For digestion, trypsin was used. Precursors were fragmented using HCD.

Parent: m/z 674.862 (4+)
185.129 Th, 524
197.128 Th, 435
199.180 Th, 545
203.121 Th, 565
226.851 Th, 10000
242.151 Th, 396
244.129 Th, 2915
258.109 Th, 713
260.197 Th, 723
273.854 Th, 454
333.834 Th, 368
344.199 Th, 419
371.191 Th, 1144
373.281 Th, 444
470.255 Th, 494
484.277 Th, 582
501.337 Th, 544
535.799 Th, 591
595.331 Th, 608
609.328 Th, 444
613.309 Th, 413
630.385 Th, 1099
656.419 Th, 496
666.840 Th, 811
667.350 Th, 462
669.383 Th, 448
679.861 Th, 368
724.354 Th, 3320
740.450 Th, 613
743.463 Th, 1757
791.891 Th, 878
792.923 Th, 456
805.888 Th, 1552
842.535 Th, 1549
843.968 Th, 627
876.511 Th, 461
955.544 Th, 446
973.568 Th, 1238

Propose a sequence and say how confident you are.
1) LLRKELSDDFDDYIMVIEQIIK [99%]

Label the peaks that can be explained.
199.180 a2; 260.197 y2; 344.199 IMV internal; 371.191 IEQ internal; 373.281 y3; 484.277 IEQI internal; 501.337 y4; 535.799 b9++; 609.328 b10++; 630.385 y5; 666.840 b11++; 724.354 b12++; 743.463 y6; 805.888 b13++; 842.535 y7; 955.544 b8; 973.568 y8

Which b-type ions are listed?
b8, b9, b10, b11, b12 and b13.

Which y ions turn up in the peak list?
y2, y3, y4, y5, y6, y7 and y8.

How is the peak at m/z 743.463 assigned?
The ion y6 accounts for m/z 743.463: the last 6 residues (IEQIIK), charge 1+.